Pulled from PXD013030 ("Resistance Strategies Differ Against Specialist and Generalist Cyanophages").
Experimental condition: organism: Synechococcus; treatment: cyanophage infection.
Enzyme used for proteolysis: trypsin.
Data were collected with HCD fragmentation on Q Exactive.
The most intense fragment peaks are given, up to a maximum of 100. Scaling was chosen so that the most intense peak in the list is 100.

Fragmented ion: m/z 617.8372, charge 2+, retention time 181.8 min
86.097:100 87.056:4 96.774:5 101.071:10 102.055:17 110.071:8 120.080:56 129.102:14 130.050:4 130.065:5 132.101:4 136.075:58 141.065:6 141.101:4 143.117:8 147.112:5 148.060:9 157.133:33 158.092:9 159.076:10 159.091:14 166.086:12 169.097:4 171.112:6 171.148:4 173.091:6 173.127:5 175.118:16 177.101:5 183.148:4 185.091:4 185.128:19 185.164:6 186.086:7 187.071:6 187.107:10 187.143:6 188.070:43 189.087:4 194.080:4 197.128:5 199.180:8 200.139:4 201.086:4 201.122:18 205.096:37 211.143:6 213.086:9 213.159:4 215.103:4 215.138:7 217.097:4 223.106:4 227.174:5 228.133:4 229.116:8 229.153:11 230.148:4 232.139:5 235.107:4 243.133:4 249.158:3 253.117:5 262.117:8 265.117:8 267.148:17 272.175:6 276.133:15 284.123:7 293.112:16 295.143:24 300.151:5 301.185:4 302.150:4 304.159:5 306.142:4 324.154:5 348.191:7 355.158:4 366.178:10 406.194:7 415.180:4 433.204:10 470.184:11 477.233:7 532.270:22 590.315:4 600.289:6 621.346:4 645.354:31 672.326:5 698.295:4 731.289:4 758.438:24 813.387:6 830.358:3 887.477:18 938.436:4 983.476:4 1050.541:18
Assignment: ALYELLVERE
Probability: 0.99
Mods: none
Explained intensity: 37%
Cleavages seen: 8 of 9
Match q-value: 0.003
Precursor neutral mass: 1233.660 Da
Marked peaks: imm(L/I) = 86.097, imm(E) = 102.055, y1-H2O = 130.050, imm(Y) = 136.075, y1 = 148.060, a2 = 157.133, b2 = 185.128, y2 = 304.159, b3 = 348.191, int LYE = 406.194, y3 = 433.204, b4 = 477.233, y4 = 532.270, b5 = 590.315, y5 = 645.354, y6 = 758.438, y7 = 887.477, y8 = 1050.541